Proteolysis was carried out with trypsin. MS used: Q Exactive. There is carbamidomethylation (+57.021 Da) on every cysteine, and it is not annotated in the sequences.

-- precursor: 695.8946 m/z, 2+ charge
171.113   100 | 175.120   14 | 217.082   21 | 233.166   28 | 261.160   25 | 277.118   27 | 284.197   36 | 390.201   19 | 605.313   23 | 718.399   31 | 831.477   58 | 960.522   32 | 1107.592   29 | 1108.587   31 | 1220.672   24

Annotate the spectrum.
{"b2": 171.113, "DT internal": 217.082, "LF-28 internal": 233.166, "LF internal": 261.160, "FE internal": 277.118, "b3": 284.197, "LFE internal": 390.201, "y5": 605.313, "y6": 718.399, "y7": 831.477, "y8": 960.522, "y9": 1107.592, "y9 M+1": 1108.587, "y10": 1220.672}

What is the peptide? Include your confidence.
VALFEILDTLEK (firm, 99%)

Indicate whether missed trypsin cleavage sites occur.
There are none.

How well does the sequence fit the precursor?
Against the calculated m/z of 695.8950, the error is -0.6 ppm.

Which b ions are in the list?
b2 and b3.